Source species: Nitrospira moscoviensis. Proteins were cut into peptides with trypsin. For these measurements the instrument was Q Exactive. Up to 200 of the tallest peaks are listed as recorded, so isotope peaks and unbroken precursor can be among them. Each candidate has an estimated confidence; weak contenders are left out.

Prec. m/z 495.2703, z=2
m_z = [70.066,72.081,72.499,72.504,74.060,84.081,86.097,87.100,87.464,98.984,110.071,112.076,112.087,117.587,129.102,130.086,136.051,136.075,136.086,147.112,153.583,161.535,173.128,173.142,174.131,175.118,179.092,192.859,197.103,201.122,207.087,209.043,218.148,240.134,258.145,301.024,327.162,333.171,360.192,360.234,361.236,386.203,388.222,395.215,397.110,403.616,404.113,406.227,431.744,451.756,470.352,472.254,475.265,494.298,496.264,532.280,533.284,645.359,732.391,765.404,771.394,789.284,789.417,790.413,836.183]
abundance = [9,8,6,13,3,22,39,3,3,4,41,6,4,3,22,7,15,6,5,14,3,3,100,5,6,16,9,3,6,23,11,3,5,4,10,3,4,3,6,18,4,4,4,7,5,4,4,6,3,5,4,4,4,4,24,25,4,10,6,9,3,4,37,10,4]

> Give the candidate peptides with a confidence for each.
SLGSLGDGKR
Conf.: 99%
Close rivals: none in contention

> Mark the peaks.
  84.08 imm K-17
  86.10 imm L/I
  87.10 imm L/I 13C
  112.09 imm R-17
  173.13 a(2)
  174.13 a(2) 13C
  175.12 y(1)
  201.12 b(2)
  240.13 b(3)-18
  258.15 b(3)
  327.16 b(4)-18
  360.23 y(3)
  361.24 y(3) 13C
  386.20 y(8)-18^2
  395.22 y(8)^2
  451.76 y(9)^2
  475.27 y(4)
  532.28 y(5)
  533.28 y(5) 13C
  645.36 y(6)
  732.39 y(7)
  771.39 y(8)-18
  789.42 y(8)
  790.41 y(8) 13C

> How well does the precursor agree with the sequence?
Calc. m/z 495.2724, error -4.1 ppm.

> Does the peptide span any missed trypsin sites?
1 missed: after K9.

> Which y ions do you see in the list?
y1, y3, y4, y5, y6, y7, y8 and y9.

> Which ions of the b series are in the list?
b2 and b3.